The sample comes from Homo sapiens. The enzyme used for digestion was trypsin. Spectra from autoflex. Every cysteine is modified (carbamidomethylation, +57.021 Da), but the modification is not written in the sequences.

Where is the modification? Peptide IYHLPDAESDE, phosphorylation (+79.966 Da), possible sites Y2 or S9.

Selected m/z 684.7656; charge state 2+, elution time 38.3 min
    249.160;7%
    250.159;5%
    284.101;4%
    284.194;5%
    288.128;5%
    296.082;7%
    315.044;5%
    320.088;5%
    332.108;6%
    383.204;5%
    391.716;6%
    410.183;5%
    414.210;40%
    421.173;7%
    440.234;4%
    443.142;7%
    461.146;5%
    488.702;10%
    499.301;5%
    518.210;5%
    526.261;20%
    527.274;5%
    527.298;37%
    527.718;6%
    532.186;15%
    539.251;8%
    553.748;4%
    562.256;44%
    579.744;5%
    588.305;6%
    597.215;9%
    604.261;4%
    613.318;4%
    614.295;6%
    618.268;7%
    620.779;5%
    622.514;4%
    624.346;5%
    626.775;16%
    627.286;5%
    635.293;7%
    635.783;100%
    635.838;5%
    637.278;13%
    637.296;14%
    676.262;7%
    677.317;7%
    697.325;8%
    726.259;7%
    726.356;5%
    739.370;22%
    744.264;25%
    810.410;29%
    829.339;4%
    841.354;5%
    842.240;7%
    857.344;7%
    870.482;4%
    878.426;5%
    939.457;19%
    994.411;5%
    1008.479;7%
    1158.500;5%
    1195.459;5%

S9 fits b3 at 414.210, b4 at 527.298 and b7 at 810.410; the alternative, Y2, fails to. IYHLPDAES(ph)DE, with S9 as the site.

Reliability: 99%
Labelled peaks:
  249.160 a2
  332.108 y3-98
  414.210 b3
  461.146 y4-98
  499.301 a4
  527.298 b4
  532.186 y5-98
  562.256 b10-98^2
  624.346 b5
  635.783 parent-98^2
  676.262 parent-17^2
  739.370 b6
  744.264 y7-98
  810.410 b7
  842.240 y7
  857.344 y8-98
  939.457 b8
  994.411 y9-98
  1008.479 b9-98